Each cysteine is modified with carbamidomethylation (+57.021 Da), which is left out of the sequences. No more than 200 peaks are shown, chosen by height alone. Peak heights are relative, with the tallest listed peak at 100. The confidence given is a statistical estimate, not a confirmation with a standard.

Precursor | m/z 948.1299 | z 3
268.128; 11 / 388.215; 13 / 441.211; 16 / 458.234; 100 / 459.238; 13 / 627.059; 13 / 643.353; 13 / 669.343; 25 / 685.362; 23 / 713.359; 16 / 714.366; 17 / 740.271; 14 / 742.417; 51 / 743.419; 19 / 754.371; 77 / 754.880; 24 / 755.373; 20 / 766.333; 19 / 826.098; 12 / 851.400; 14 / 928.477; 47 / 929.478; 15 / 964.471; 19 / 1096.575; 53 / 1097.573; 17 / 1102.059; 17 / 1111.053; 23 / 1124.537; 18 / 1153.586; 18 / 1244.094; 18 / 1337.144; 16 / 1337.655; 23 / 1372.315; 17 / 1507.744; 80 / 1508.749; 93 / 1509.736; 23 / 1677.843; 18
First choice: GEQGPPGPP(ox)GFQGLP(ox)GPSGPAGEVGKPGER
ID confidence: 20%
Next best: GEQGPP(ox)GPPGFQGLP(ox)GPSGPAGEVGKPGER, 15%
Peak annotations for the first candidate: 458.234 [y4]; 643.353 [y6]; 742.417 [y7]; 928.477 [y9]; 1096.575 [y11]; 1153.586 [y12]; 669.343 [y14^2+]; 1507.744 [y16]; 754.371 [y16^2+]; 1677.843 [y18]; 441.211 [y4-NH3]; 1102.059 [y23-NH3^2+]; 268.128 [int(GPP(ox))]; 459.238 [y4 isotope]; 743.419 [y7 isotope]; 929.478 [y9 isotope]; 1097.573 [y11 isotope]; 1508.749 [y16 isotope]

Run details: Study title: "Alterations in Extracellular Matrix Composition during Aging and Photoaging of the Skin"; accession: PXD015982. The sample comes from Homo sapiens. Sample details: material: skin, hip; extract: insoluble ECM fraction (CNBr digest). Proteins were cut into peptides with trypsin. The fragmentation method was HCD, and the measurements were made on LTQ Orbitrap Velos.